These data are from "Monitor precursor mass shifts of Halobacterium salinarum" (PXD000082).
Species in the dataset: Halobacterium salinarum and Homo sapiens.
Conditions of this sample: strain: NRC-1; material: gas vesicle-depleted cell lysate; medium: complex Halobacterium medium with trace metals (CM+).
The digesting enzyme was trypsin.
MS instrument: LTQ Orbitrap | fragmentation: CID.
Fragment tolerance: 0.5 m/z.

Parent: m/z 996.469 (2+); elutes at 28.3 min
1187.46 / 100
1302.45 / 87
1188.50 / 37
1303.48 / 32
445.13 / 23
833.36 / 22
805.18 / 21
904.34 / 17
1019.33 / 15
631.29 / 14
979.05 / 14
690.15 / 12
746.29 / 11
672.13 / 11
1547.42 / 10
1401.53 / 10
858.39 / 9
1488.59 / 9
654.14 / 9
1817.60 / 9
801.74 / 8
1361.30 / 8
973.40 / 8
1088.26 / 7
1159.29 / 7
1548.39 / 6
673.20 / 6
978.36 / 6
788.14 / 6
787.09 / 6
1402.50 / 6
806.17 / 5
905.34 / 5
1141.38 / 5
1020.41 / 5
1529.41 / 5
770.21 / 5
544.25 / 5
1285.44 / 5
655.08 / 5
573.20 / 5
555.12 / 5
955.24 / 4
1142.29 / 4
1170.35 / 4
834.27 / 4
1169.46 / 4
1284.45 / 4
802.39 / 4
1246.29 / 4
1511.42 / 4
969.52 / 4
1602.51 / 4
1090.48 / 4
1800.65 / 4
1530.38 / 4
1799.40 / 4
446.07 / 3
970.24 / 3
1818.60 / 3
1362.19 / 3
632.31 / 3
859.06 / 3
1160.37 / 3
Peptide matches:
* EFINSVDPADASDSVGNVR	secure
Intensity explained: 88%
Protein match: AAA-type ATPase (CDC48 subfamily) (cdc48b, Q9HPU1)
Residues whose order the peaks leave open: E1-F2, G16-V18
What each peak is:
m/z 445.13: y4
m/z 446.07: y4 M+1
m/z 544.25: y5
m/z 573.20: b5-18
m/z 631.29: y6
m/z 632.31: y6 M+1
m/z 672.13: b6-18
m/z 690.15: b6
m/z 746.29: y7
m/z 787.09: b7-18
m/z 788.14: b7-17
m/z 801.74: y16(2+)
m/z 805.18: b7
m/z 806.17: b7 M+1
m/z 833.36: y8
m/z 834.27: y8 M+1
m/z 858.39: y17(2+)
m/z 904.34: y9
m/z 905.34: y9 M+1
m/z 955.24: b9-18
m/z 973.40: b9
m/z 1019.33: y10
m/z 1020.41: y10 M+1
m/z 1088.26: b10
m/z 1090.48: y11
m/z 1141.38: b11-18
m/z 1159.29: b11
m/z 1160.37: b11 M+1
m/z 1169.46: y12-18
m/z 1170.35: y12-17
m/z 1187.46: y12
m/z 1188.50: y12 M+1
m/z 1246.29: b12
m/z 1284.45: y13-18
m/z 1285.44: y13-17
m/z 1302.45: y13
m/z 1303.48: y13 M+1
m/z 1361.30: b13
m/z 1362.19: b13 M+1
m/z 1401.53: y14
m/z 1402.50: y14 M+1
m/z 1488.59: y15
m/z 1529.41: b15-18
m/z 1547.42: b15
m/z 1548.39: b15 M+1
m/z 1602.51: y16
m/z 1800.65: b18-17
m/z 1817.60: b18
m/z 1818.60: b18 M+1